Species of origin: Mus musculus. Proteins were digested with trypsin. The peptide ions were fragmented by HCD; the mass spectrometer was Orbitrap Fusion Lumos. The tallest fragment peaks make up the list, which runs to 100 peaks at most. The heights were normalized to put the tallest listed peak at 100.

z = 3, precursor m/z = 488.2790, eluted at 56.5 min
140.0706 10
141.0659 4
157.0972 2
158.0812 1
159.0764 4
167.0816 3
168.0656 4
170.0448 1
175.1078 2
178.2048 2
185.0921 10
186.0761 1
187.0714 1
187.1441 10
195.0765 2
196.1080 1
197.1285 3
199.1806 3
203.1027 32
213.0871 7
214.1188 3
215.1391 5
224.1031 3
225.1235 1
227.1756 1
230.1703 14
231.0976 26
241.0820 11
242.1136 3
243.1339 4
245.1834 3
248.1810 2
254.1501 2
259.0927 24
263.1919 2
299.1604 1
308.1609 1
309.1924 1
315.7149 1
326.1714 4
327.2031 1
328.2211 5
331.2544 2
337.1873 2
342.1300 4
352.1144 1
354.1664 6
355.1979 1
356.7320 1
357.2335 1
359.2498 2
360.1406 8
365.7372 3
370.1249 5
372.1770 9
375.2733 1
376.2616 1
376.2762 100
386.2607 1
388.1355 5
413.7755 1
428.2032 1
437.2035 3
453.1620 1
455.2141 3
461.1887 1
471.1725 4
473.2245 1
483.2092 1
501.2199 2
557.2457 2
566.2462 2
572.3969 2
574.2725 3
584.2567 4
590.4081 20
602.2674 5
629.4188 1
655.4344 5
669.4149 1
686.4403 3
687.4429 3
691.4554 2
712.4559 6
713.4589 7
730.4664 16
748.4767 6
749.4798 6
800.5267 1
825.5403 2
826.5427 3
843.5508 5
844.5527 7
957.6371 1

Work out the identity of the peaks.
141.07 = int. GT-H2O, 159.08 = int. GT, 187.14 = int. TL-CO, 197.13 = int. TL-H2O, 199.18 = int. LL-CO, 203.10 = a2, 213.09 = b2-H2O, 215.14 = int. TL, 225.12 = int. EL-H2O, 227.18 = int. LL, 230.17 = tag ion, 231.10 = b2, 241.08 = int. EE-H2O, 243.13 = int. EL, 245.18 = y2^2, 259.09 = int. EE, 342.13 = b3-H2O, 354.17 = int. EEL-H2O, 359.25 = y1-NH3, 360.14 = b3, 365.74 = y5-H2O^2, 370.12 = int. EEE-H2O, 372.18 = int. EEL, 376.28 = y1, 388.14 = int. EEE, 471.17 = b4-H2O, 501.22 = int. EEEL, 572.40 = y3-H2O, 574.27 = a5, 584.26 = b5-H2O, 590.41 = y3, 602.27 = b5, 691.46 = y4, 730.47 = y5-H2O, 748.48 = y5, 843.55 = y6-H2O

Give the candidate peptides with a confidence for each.
TEEELLGTTLK[+229.1629] - 0.99

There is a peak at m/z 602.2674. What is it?
m/z 602.2674 is b5: the first 5 residues (TEEEL), charge 1+.

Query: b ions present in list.
b2, b3 and b5.